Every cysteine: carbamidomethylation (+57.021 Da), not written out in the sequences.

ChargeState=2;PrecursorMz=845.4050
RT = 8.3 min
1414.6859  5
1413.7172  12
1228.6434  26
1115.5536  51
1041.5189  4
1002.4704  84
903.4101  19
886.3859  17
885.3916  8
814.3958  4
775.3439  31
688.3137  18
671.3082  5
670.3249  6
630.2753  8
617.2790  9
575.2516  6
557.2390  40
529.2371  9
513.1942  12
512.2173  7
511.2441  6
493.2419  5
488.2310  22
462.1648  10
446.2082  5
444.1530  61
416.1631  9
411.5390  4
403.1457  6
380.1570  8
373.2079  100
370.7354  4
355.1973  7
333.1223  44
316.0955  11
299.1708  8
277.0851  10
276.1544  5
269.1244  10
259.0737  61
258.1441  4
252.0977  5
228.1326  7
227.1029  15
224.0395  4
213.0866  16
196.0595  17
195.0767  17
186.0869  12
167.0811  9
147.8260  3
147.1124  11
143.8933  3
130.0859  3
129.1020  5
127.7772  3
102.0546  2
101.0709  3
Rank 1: EM[Oxidation]GQLIVQSAEDPEK
Chance of being right: 99%
PTMs: oxidation on M2
Calculated monoisotopic mass: 1688.7927 Da
Backbone bonds with an ion: 12 of 14
Precursor neutral mass: 1688.795 Da
Stretches of unproven order: E1-M2, G3-Q4
Peak identities: {"y_1+": 147.1124, "y_2+": 276.1544, "y_3+": 373.2079, "y_4+": 488.2310, "y_5+": 617.2790, "y_6+": 688.3137, "y_7+": 775.3439, "y_8+": 903.4101, "y_9+": 1002.4704, "y_10+": 1115.5536, "y_11+": 1228.6434, "y_13+": 1413.7172, "b_2+": 277.0851, "b_4+": 462.1648, "b_5+": 575.2516, "y_1-H2O+": 129.1020, "y_1-NH3+": 130.0859, "y_2-H2O+": 258.1441, "y_3-H2O+": 355.1973, "y_8-H2O+": 885.3916, "y_8-NH3+": 886.3859, "b_2-CH4SO+": 213.0866, "b_2-H2O+": 259.0737, "b_3-H2O+": 316.0955, "b_4-H2O+": 444.1530, "b_5-H2O+": 557.2390, "b_6-H2O+": 670.3249, "b_6-NH3+": 671.3082, "a_1+": 102.0546, "int GQ": 186.0869, "int PE": 227.1029, "int VQ": 228.1326, "int GQL": 299.1708, "int M[Oxidation]GQ": 333.1223, "int SAED": 403.1457, "int M[Oxidation]GQL": 446.2082, "immonium Q": 101.0709}

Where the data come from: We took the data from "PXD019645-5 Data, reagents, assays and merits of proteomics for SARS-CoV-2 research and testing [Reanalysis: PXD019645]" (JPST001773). Digestion protease: trypsin. Instrument | Orbitrap Fusion Lumos.